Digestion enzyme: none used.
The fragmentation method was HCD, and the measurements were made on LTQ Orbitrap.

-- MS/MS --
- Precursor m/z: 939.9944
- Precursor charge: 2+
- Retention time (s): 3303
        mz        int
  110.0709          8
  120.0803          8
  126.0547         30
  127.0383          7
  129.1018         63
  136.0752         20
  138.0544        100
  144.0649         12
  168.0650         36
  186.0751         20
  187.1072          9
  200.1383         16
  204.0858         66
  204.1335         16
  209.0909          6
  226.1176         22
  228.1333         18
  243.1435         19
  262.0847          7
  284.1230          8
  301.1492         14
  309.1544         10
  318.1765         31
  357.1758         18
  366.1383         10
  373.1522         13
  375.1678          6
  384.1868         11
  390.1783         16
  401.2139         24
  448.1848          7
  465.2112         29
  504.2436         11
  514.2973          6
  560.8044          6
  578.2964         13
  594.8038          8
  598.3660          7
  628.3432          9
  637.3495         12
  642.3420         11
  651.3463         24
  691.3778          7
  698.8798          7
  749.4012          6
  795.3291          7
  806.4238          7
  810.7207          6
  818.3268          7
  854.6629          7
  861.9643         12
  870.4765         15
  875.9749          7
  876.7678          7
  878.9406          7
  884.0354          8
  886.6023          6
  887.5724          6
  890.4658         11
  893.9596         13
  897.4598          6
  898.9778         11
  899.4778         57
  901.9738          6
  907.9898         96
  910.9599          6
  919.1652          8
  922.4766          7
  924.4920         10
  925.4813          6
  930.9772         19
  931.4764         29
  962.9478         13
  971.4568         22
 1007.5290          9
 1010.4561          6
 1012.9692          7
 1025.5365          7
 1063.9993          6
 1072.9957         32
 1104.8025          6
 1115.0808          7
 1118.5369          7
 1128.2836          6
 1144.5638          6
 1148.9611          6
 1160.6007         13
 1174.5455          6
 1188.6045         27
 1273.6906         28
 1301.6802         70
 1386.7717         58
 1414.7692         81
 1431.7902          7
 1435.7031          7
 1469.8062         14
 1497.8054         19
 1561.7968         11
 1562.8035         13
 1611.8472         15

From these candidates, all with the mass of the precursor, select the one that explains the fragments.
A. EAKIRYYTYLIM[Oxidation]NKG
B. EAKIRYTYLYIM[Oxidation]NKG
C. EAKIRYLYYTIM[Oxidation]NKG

The peptide is EAKIRYYTYLIM[Oxidation]NKG (A). b and y ions matched to peaks: 14 for A, 11 for B and 10 for C.

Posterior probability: 0.99
Assignments: imm(Y) at 136.0752; y2-NH3 at 187.1072; y2 at 204.1335; y3-NH3 at 301.1492; y3 at 318.1765; int IM[Oxidation]N at 375.1678; int M[Oxidation]NK at 390.1783; y4-CH4SO at 401.2139; y4-NH3 at 448.1848; y4 at 465.2112; y5-CH4SO at 514.2973; y5 at 578.2964; b9^2 at 594.8038; b5 at 598.3660; b10-H2O^2 at 642.3420; b10^2 at 651.3463; y6 at 691.3778; b11-H2O^2 at 698.8798; b14-NH3^2 at 893.9596; parent-CH4SO^2 at 907.9898; b7 at 924.4920; parent-H2O^2 at 930.9772; parent-NH3^2 at 931.4764; b8-H2O at 1007.5290; b8 at 1025.5365; a9 at 1160.6007; b9 at 1188.6045; a10 at 1273.6906; b10 at 1301.6802; a11 at 1386.7717; b11 at 1414.7692; b12-CH4SO at 1497.8054; b12 at 1561.7968; b12 iso1 at 1562.8035; b13-CH4SO at 1611.8472